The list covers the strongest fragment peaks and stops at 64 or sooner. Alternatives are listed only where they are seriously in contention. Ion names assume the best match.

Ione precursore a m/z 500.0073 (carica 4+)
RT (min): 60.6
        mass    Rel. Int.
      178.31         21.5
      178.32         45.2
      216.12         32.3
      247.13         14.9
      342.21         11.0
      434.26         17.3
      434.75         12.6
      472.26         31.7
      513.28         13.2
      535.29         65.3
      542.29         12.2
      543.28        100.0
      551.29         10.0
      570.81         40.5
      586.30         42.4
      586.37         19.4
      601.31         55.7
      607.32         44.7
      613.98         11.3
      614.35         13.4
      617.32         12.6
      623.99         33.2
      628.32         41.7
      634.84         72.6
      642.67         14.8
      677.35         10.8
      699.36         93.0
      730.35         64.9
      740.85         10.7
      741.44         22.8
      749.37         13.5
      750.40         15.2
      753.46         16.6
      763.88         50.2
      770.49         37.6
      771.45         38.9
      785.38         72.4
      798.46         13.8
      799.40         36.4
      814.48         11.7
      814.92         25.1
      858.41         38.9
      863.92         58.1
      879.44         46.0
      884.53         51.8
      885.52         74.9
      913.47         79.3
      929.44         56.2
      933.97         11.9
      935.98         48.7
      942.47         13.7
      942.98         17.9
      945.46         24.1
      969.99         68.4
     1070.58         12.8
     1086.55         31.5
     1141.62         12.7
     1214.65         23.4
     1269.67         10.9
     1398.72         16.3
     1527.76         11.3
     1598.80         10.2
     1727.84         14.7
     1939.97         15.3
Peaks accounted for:
617.32,y5+
945.46,y8+
551.29,y9++
472.26,z4+
601.31,z5+
730.35,z6+
858.41,z7+
929.44,z8+
543.28,z9++
607.32,z10++
586.30,z14+++
623.99,z15+++
785.38,c6+
913.47,c7+
535.29,c8++
570.81,c9++
634.84,c10++
699.36,c11++
763.88,c12++
799.40,c13++
863.92,c14++
628.32,c15+++
1086.55,z9+H+
1214.65,z10+H+
ID: (-17.03)-QLEEERKRAQEEAERL (very strong)
Modifications: cyclisation to pyroglutamate on the N-terminus
Chemical formula: C82H137N27O31
Monoisotopic mass: 1995.9974 Da
Mass error: +1.4 ppm
Bonds covered: 12 of 15
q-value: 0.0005
Source protein: Ezrin (EZR, P15311)
Protein positions: 374-389
Measured neutral mass: 1996.000 Da
Residues whose order the peaks leave open: E3-R6

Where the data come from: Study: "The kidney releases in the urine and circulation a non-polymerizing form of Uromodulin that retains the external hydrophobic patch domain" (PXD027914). Sampled organism(s): Homo sapiens. Digestion: chymotrypsin. Frag. method: EThcD.